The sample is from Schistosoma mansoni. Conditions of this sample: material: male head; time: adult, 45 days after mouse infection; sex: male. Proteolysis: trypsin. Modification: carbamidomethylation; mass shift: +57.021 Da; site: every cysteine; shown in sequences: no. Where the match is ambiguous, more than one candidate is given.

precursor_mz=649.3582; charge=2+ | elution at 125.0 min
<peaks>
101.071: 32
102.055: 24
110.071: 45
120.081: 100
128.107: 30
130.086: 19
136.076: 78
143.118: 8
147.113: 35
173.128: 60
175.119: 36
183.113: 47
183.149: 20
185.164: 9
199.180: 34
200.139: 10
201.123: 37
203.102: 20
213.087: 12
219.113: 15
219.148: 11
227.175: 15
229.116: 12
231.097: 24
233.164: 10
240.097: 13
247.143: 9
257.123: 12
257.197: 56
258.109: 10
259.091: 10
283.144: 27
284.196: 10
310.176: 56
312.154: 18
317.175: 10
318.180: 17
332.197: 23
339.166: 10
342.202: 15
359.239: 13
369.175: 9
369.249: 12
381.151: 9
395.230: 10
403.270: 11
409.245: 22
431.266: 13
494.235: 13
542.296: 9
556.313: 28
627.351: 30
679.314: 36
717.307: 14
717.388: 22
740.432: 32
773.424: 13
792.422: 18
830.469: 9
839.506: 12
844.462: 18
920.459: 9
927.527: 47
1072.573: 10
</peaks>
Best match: VTEQVLAFVYK selected as M+1
Confidence: weak
Also possible: VTEQ[+0.9840]VLAFVYK, weak
Source protein: Fructose-bisphosphate aldolase (P53442)
Protein's organism: Schistosoma mansoni
Neutral mass: 1296.702 Da (M+1 peak)
Matched peaks under the best match: 147.11 (y1) | 310.18 (y2) | 409.25 (y3) | 556.31 (y4) | 627.35 (y5) | 740.43 (y6) | 839.51 (y7) | 201.12 (b2) | 130.09 (y1-NH3) | 183.11 (b2-H2O) | 312.15 (b3-H2O) | 173.13 (a2) | 284.20 (internal-VLA) | 318.18 (internal-AFV) | 332.20 (internal-LAF) | 431.27 (internal-VLAF) | 101.07 (immonium Q) | 102.06 (immonium E) | 120.08 (immonium F) | 136.08 (immonium Y)